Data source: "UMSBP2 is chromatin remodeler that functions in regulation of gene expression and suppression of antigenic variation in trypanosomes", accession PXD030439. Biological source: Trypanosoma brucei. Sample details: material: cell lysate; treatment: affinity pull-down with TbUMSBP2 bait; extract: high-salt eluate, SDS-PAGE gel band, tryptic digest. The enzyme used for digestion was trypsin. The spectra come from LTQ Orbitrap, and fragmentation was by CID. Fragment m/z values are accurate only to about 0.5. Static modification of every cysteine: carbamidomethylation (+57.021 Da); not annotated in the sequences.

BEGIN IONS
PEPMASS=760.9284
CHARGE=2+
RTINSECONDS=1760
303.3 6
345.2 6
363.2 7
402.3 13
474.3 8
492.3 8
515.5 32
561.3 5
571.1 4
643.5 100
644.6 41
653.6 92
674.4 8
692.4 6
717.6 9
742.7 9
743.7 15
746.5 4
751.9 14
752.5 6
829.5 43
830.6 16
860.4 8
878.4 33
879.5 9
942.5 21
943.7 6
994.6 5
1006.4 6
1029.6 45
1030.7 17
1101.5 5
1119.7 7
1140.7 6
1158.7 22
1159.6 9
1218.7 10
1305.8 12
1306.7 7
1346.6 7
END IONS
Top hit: SKFESLADKLVQR (0.99)
Formula: C67H113N19O21
Organism: Trypanosoma brucei
Measured neutral mass: 1519.842 Da
Order not fixed by the main ion series: A7-D8, Q12-R13
Ion assignments: 303.3 y2, 345.2 b3-H2O, 363.2 b3, 402.3 y3, 474.3 b4-H2O, 492.3 b4, 515.5 y4 or y9++, 561.3 b5-H2O, 643.5 y5, 644.6 y5 isotope, 653.6 y11++, 674.4 b6-H2O, 692.4 b6, 717.6 y12++, 746.5 b7-NH3, 751.9 p-H2O++, 829.5 y7, 830.6 y7 isotope, 860.4 b8-H2O, 878.4 b8, 879.5 b8 isotope, 942.5 y8, 943.7 y8 isotope, 1006.4 b9, 1029.6 y9, 1030.7 y9 isotope, 1119.7 b10, 1140.7 y10-H2O, 1158.7 y10, 1159.6 y10 isotope, 1218.7 b11, 1305.8 y11, 1306.7 y11 isotope